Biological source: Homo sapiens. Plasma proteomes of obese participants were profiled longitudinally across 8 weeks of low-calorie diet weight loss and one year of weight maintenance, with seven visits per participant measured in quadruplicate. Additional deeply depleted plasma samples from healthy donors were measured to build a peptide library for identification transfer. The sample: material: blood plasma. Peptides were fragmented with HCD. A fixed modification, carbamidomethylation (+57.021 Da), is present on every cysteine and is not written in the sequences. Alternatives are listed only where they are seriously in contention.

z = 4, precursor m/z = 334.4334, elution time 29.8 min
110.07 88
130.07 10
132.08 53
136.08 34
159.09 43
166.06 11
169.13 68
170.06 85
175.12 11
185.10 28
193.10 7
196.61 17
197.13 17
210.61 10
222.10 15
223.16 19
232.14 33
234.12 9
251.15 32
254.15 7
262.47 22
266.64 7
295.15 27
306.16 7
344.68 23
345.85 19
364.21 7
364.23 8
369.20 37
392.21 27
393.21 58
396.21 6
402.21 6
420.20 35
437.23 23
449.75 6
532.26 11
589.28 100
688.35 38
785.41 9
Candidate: WLHLPVGYHGR
Posterior probability: 99%
Close rivals: none
Error: +0.1 ppm
Explained intensity: 72%
Protein match: Fumarylacetoacetase (FAH, P16930)
Species: Homo sapiens
Neutral mass: 1333.704 Da
Order taken from the database: W1-L2
Peak identities: imm(H) (110.07), imm(Y) (136.08), imm(W) (159.09), int. PV-CO (169.13), y(1) (175.12), y(3)++ (185.10), int. PV (197.13), int. LH-CO (223.16), y(2) (232.14), int. LH (251.15), int. PVG (254.15), y(7)+++ (262.47), y(4)++ (266.64), y(5)++ (295.15), y(6)++ (344.68), y(9)+++ (345.85), int. LHL (364.23), y(3) (369.20), y(7)++ (393.21), b(3) (437.23), y(8)++ (449.75), y(4) (532.26), y(5) (589.28), y(6) (688.35), y(7) (785.41)